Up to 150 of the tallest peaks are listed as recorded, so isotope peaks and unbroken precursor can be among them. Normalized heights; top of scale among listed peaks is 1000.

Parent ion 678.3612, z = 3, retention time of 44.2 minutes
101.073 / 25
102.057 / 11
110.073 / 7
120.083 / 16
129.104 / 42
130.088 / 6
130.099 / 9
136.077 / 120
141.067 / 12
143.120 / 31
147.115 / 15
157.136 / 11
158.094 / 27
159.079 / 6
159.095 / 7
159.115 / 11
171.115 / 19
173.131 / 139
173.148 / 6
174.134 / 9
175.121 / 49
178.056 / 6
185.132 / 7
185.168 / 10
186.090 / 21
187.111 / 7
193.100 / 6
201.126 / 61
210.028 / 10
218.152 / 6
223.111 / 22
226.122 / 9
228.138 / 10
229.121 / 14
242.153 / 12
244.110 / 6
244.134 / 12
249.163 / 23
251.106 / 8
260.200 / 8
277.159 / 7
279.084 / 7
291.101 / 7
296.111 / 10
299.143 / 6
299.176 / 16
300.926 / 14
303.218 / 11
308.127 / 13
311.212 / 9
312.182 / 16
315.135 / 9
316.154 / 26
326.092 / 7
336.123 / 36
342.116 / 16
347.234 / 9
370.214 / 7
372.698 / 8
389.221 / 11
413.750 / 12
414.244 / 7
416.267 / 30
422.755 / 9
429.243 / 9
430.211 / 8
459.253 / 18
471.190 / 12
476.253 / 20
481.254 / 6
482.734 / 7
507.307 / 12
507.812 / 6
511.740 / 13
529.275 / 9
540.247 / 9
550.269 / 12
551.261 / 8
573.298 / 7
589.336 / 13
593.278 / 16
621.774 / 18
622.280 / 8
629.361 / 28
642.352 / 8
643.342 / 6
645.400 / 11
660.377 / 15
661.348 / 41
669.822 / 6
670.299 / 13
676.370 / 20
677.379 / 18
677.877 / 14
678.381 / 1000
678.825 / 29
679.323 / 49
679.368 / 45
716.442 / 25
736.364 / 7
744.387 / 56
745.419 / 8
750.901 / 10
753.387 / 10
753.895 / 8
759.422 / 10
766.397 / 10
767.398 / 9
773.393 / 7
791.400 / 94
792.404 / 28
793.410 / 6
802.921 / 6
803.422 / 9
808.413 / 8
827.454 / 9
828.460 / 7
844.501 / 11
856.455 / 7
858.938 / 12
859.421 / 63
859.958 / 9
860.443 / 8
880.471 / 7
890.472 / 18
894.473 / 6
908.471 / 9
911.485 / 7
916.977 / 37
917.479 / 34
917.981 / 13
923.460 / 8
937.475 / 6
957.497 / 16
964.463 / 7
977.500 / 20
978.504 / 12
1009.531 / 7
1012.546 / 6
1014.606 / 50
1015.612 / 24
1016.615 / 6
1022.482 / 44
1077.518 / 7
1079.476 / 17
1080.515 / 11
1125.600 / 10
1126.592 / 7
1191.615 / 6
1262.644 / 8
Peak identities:
- 101.073: imm. Q
- 129.104: y1-H2O
- 130.088: y1-NH3
- 147.115: y1
- 173.131: a2
- 174.134: a2 isotope
- 201.126: b2
- 316.154: b3
- 389.221: y4
- 429.243: b4
- 476.253: y5
- 589.336: y6
- 643.342: b6
- 676.370: y7
- 677.379: y7 isotope
- 744.387: y15-H2O 2+
- 753.387: y15 2+
- 753.895: y15 2+ isotope
- 773.393: y8-H2O
- 791.400: y8
- 792.404: y8 isotope
- 793.410: y8 2nd isotope
- 802.921: y16 2+
- 803.422: y16 2+ isotope
- 890.472: y9
- 908.471: y18-NH3 2+
- 916.977: y18 2+
- 917.479: y18 2+ isotope
- 917.981: y18 2+ 2nd isotope
- 957.497: b9
- 977.500: y10
- 978.504: y10 isotope
- 1125.600: b11-H2O
- 1262.644: y13
Plausible peptides:
1. TVDLVDKADVSVN(deam)SLSGGQK [99%]
Elemental formula: C85H145N23O34 | Calculated mass: 2032.0324 Da | Precursor mass error: +14.4 ppm | Backbone bonds with an ion: 15 of 19 | Protein: Amino acid ABC transporter ATP-binding protein (KII88_01915, A0AB35FY04) | Species: Leuconostoc gelidum | Measured neutral mass: 2032.062 Da

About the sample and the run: Conditions of this sample: material: bacterial cells; medium: meat simulation medium; time: exponential growth phase. Digestion protease: trypsin. Instrument and fragmentation method: Q Exactive HF-X, HCD.